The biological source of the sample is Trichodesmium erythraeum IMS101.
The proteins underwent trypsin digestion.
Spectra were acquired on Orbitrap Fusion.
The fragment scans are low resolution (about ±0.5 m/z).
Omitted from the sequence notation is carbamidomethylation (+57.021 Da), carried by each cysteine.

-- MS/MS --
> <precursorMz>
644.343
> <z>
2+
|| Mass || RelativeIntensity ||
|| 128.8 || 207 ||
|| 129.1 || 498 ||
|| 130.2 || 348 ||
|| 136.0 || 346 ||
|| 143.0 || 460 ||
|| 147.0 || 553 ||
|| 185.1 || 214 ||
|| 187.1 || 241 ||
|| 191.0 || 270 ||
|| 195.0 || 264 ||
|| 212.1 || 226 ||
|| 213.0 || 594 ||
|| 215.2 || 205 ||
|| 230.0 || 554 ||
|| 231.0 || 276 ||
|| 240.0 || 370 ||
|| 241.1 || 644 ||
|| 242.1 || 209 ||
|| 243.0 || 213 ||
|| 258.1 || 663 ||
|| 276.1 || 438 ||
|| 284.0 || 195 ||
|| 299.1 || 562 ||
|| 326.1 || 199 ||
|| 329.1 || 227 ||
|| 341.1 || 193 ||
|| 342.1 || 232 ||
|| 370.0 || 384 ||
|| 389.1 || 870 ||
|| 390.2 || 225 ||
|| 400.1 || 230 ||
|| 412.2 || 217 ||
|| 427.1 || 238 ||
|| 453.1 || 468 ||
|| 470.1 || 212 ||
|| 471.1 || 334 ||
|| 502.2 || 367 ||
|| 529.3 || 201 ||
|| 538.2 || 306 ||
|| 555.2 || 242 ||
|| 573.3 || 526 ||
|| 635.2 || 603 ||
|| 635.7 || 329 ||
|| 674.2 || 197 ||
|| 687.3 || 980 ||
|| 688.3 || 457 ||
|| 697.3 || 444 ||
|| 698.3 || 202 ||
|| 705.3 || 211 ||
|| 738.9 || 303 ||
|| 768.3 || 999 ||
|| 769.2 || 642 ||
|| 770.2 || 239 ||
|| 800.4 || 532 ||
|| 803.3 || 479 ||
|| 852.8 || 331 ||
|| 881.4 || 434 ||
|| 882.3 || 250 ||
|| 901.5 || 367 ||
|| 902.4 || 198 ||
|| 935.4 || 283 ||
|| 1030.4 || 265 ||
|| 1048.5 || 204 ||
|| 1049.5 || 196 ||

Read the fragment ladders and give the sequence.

Precursor record: m/z 644.343 | charge 2+ | neutral mass 1286.671 Da.

y-ion series, C-terminus onward, starting at 19.018 (water plus a proton):
y1 147.0: +128.0 = K/Q
y2 276.1: +129.1 = E
y3 389.1: +113.0 = L/I
y4 502.2: +113.1 = L/I
y5 573.3: +71.1 = A
y6 687.3: +114.0 = N
y7 800.4: +113.1 = L/I
y8 901.5: +101.1 = T
y9 1030.4: +128.9 = E
Gap between the last y ion and the whole peptide (MH+): 257.3 = a mass that would fit A + W, or C(+57.02) + P, or E + K/Q, or R + T

Sequence with mass gaps: (257.3 Da)ETLNALLE(K/Q). L stands for leucine or isoleucine, which have the same mass.

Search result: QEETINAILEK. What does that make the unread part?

QE weighs 257.101, for the gap of 257.3.
Calculated mass 1286.672 Da; observed 1286.671 Da.

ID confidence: confident, 99%
Explained peaks:
147.0 → y1
230.0 → a2
240.0 → b2-H2O
258.1 → b2
276.1 → y2
370.0 → b3-NH3
389.1 → y3
390.2 → y3 M+1
470.1 → b4-H2O
471.1 → b4-NH3
502.2 → y4
573.3 → y5
635.2 → precursor-H2O^2+
687.3 → y6
688.3 → y6 M+1
697.3 → b6-H2O
768.3 → b7-H2O
769.2 → b7-H2O M+1
800.4 → y7
881.4 → b8-H2O
901.5 → y8
902.4 → y8 M+1
1030.4 → y9